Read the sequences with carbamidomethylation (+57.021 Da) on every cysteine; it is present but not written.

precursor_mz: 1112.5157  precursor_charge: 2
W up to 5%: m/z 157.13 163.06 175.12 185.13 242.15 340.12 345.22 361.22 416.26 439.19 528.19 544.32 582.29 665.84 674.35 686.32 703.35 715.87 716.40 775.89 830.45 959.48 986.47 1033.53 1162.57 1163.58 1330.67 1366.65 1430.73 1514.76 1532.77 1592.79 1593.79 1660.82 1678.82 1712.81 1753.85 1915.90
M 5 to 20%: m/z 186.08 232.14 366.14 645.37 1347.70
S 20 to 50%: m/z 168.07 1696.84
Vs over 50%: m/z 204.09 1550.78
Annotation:
y1: 175.12
y2: 232.14
y3: 345.22
y4: 416.26
y5: 544.32
y6: 645.37
y7: 716.40
y8: 830.45
y9: 959.48
y11: 1163.58
y11^2: 582.29
b2: 185.13
b3: 242.15
b7: 703.35
b7-NH3: 686.32
a2: 157.13
oxonium HexNAc-2H2O: 168.07
oxonium HexNAc-H2O: 186.08
oxonium HexNAc: 204.09
oxonium HexHexNAc: 366.14
oxonium Hex2HexNAc: 528.19
Y0^2: 674.35
Y1^2: 775.89
Y0: 1347.70
Y1: 1550.78
Y1+Fuc: 1696.84
Y2: 1753.85
Y3: 1915.90
Top hit: ALGFEN(+876.32)ATQALGR, high
Modified residues: an N-glycan of composition HexNAc2Hex2Fuc1 on N6
Calculated monoisotopic mass: 2223.0166 Da
Bond coverage: 11 of 12
Protein match: Galectin-3-binding protein (LGALS3BP, Q08380)
Position in protein: 64-76
Observed mass: 2223.017 Da
Order taken from the database: A1-L2

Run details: The sample material stems from Homo sapiens. Sample conditions: strain: HepG2; material: cell lysate; genotype: stable expression of FLAG-tagged CAD; treatment: pull-down with bait FLAG-CAD; extract: anti-FLAG M2 affinity purification, on-bead tryptic digest. Digest: trypsin. How were the spectra acquired? On Q Exactive, using HCD.